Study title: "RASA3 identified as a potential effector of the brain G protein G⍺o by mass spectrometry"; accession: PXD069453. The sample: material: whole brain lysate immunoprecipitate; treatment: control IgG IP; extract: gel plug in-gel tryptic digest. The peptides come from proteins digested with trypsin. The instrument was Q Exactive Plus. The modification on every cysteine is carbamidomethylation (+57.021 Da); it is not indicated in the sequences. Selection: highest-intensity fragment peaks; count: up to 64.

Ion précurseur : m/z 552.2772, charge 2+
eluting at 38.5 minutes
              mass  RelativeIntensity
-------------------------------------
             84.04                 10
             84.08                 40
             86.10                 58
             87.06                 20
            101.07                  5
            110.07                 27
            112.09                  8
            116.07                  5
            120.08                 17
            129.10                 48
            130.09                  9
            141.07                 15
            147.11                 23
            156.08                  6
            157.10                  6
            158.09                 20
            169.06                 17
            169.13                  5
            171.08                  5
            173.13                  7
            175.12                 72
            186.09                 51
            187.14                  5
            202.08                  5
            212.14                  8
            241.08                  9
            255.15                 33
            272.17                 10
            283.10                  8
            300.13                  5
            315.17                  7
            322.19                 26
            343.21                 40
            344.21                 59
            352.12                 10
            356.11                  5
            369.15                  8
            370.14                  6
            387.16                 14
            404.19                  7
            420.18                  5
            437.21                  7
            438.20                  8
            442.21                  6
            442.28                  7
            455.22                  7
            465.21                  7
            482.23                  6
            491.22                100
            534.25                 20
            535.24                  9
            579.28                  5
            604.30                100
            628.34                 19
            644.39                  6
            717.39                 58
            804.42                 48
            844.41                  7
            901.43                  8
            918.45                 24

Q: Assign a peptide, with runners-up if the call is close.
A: ANNSLISNDR [high]

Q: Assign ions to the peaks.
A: imm L/I 86.10; imm N 87.06; imm R-17 112.09; a2 158.09; b2-17 169.06; y1 175.12; b2 186.09; int. NS 202.08; b3-17 283.10; b3 300.13; int. NSL 315.17; b4-18 369.15; b4-17 370.14; b4 387.16; y3 404.19; y4 491.22; y5 604.30; y6 717.39; y7 804.42; y8-17 901.43

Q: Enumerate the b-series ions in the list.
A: b2, b3 and b4.